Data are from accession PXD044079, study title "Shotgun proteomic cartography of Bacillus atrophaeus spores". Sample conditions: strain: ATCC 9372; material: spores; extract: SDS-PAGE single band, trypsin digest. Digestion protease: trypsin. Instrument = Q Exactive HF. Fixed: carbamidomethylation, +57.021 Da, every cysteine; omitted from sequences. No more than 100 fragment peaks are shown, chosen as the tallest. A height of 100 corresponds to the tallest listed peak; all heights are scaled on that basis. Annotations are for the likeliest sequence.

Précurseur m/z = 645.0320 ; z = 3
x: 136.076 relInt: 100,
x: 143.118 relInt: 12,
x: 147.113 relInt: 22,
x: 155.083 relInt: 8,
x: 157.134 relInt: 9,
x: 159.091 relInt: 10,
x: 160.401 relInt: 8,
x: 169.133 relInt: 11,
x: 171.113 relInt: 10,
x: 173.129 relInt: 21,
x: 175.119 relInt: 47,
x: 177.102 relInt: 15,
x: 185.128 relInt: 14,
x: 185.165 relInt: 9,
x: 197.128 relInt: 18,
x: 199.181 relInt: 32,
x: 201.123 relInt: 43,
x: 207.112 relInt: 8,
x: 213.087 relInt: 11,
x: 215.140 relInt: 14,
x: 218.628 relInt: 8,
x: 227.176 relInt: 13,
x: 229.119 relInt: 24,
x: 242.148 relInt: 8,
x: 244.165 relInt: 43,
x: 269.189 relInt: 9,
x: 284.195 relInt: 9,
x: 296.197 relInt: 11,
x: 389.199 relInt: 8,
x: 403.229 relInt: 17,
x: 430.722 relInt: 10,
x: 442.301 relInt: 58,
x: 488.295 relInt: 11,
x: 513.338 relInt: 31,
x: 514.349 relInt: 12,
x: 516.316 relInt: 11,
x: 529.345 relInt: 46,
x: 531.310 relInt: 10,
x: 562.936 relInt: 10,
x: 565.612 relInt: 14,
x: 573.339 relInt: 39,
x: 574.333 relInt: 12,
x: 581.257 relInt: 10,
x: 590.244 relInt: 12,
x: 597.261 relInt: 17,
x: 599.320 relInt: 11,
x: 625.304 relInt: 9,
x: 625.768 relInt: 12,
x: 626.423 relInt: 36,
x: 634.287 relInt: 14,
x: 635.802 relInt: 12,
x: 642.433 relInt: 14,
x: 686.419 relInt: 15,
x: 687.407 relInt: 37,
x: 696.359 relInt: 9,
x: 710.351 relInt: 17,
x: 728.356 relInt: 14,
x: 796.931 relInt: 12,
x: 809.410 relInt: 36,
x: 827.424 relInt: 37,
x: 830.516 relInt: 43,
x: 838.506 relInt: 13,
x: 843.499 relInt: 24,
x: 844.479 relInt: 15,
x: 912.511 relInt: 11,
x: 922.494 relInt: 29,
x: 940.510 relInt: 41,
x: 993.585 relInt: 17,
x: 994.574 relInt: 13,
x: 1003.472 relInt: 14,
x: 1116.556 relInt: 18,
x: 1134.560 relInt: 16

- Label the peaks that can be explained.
  136.076 → Y immonium
147.113 → y1
173.129 → y3(2+)
296.197 → int. PVV
442.301 → y4
513.338 → y5
597.261 → b5-H2O
626.423 → y6
710.351 → b6-H2O
728.356 → b6
809.410 → b7-H2O
827.424 → b7
830.516 → y8
912.511 → a8
922.494 → b8-H2O
940.510 → b8
993.585 → y9

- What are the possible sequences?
  EEAERLVIYGFLAPVVK - 0.99

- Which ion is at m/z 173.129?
  The ion y3(2+) accounts for m/z 173.129: the last 3 residues (VVK), charge 2+.

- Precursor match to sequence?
  The error is +1.1 ppm relative to the theoretical m/z of 645.0313.

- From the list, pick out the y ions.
  y1, y3, y4, y5, y6, y8 and y9.